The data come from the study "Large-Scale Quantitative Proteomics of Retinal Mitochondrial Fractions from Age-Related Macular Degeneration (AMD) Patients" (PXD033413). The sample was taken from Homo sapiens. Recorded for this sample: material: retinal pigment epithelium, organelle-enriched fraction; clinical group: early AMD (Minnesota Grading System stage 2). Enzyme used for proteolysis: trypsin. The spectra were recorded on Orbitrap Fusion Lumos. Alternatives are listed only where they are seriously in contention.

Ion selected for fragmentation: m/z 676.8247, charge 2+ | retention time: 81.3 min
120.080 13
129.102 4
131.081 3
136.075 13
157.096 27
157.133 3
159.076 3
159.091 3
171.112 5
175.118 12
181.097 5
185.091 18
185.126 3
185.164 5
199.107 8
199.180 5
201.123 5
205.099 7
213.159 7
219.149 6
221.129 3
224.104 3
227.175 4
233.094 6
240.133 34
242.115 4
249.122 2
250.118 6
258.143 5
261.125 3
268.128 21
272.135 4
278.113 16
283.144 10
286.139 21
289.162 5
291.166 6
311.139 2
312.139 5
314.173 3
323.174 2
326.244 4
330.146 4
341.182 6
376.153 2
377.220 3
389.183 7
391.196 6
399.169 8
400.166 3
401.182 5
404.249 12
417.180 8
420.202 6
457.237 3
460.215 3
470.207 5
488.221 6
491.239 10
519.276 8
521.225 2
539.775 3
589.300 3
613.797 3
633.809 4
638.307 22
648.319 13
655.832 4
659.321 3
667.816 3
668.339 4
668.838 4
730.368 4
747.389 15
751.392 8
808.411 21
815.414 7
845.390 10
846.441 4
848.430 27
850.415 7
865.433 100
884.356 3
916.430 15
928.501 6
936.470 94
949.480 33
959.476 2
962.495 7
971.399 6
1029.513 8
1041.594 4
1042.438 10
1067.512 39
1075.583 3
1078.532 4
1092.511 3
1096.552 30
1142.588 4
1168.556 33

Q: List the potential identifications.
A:
#1 SPTMAGGLFAMNR	99%

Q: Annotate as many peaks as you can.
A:
y1 +R	175.118
y2 +N	289.162
y3 +M	420.202
y4 +A	491.239
y5 +F	638.307
y6 +L	751.392
y7 +G	808.411
y8 +G	865.433
y9 +A	936.470
y10 +M	1067.512
y11 +T	1168.556
b2 +SP	185.091
b3 +T	286.139
b4 +M	417.180
b5 +A	488.221
y2-NH3	272.135
b3-H2O	268.128
b4-H2O	399.169
b5-H2O	470.207
a2	157.096
a3	258.143
a4	389.183
precursor-H2O(2+)	667.816
internal GL	171.112
internal PT-H2O	181.097
internal PT	199.107
internal TM-CO	205.099
internal TM	233.094
internal PTM-H2O	312.139
internal PTM	330.146
internal PTMA	401.182
imm. F	120.080

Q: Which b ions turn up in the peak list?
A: b2, b3, b4 and b5.

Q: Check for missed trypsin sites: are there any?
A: No.